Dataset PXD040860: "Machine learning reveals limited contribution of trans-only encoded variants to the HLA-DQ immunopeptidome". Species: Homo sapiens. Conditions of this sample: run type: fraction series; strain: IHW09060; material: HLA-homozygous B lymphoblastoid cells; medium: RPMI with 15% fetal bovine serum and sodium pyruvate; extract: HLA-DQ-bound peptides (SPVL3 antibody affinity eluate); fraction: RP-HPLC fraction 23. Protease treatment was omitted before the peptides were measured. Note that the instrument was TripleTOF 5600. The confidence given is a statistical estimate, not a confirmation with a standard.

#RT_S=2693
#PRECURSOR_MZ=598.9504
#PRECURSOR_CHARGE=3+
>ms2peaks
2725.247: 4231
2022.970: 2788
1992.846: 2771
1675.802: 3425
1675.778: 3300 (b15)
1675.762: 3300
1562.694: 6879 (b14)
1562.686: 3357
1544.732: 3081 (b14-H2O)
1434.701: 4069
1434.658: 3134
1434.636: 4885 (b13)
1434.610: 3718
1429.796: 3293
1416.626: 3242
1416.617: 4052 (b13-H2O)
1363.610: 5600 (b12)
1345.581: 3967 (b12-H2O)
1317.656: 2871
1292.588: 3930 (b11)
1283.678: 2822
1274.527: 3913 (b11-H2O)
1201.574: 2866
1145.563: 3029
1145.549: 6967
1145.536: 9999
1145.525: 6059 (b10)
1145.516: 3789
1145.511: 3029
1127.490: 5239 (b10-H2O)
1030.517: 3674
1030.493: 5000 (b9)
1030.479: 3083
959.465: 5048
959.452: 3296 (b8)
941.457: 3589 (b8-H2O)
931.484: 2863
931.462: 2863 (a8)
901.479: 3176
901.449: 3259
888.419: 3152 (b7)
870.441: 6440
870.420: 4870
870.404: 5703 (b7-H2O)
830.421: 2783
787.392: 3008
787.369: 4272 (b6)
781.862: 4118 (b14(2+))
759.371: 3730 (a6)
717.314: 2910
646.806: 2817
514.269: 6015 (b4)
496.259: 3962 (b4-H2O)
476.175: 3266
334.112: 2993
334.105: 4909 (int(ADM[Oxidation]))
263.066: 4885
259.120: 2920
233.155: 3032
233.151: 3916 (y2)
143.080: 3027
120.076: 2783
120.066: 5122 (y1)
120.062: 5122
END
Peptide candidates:
1. EDLRSWTAADM[Oxidation]AAQIT: 99%
Modified residues: oxidation on M11 | Chemical formula: C75H119N21O28S | Backbone bonds with an ion: 11 of 15 | Precursor neutral mass: 1793.829 Da